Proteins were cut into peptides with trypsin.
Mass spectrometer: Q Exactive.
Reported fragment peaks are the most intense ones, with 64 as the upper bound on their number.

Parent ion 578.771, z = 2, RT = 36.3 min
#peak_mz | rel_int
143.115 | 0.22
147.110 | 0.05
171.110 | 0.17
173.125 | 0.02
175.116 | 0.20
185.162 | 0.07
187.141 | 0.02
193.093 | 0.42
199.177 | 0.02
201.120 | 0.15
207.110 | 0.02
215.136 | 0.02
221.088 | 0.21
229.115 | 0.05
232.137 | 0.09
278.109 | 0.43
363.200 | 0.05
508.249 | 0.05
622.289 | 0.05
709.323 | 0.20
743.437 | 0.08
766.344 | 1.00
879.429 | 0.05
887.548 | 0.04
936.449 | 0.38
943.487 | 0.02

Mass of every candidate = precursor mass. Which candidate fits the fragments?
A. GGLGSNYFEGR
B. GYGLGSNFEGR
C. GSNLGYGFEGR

Candidate B. For the b and y ions, the match counts are 3 for A, 10 for B and 3 for C.

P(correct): 0.99
Peak identities: 143.115 -> int(GL-CO); 171.110 -> int(GL); 175.116 -> y1; 193.093 -> a2; 221.088 -> b2; 232.137 -> y2; 278.109 -> b3; 508.249 -> y4; 622.289 -> y5; 709.323 -> y6; 766.344 -> y7; 879.429 -> y8; 936.449 -> y9